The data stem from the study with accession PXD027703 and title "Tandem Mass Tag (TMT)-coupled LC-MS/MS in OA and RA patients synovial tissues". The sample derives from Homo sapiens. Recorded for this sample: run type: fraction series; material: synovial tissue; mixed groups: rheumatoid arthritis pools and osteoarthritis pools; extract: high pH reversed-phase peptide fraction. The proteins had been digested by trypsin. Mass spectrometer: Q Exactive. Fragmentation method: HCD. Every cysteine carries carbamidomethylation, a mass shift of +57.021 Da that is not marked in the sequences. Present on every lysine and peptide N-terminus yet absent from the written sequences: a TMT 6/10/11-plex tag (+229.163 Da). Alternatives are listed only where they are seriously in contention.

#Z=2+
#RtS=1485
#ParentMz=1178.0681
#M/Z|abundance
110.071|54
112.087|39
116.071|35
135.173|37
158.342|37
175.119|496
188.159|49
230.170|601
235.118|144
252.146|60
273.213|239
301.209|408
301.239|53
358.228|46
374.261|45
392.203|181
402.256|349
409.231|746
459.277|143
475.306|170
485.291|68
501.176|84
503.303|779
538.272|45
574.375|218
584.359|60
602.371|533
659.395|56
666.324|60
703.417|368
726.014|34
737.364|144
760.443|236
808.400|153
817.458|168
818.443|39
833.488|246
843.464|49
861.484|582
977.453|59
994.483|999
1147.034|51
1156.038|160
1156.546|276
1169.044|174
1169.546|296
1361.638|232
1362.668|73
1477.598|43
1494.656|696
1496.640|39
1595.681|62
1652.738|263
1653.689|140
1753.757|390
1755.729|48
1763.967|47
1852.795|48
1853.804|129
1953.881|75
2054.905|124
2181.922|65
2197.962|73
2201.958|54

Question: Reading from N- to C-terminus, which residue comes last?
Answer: R, that is, arginine.

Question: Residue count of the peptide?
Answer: A total of 19 residues.

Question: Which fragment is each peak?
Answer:
ion	m/z
immonium H	110.071
immonium R-NH3	112.087
y1	175.119
intact tag	230.170
int. PH	235.118
a1	273.213
b1	301.209
a2	374.261
y3-NH3	392.203
b2	402.256
y3	409.231
a3	475.306
b3-H2O	485.291
int. PCQD	501.176
b3	503.303
y4	538.272
a4	574.375
b4-H2O	584.359
b4	602.371
y5	666.324
b5	703.417
y6	737.364
b6	760.443
y7	808.400
a7	833.488
b7-H2O	843.464
b7	861.484
y17++	977.453
y8	994.483
prec-H2O++	1169.044
prec-NH3++	1169.546
b11	1361.638
y12	1494.656
y13	1595.681
y14	1652.738
y15	1753.757
y17	1953.881
y18	2054.905

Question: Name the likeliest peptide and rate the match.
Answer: ATTVTGTPCQDWAAQEPHR [0.99]

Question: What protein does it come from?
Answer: Plasminogen (PLG, P00747), residues 494 to 512.

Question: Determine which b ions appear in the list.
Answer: b1, b2, b3, b4, b5, b6, b7 and b11.

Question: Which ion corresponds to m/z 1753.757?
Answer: Identity of m/z 1753.757: y15 - the last 15 residues (TGTPCQDWAAQEPHR), charge 1+.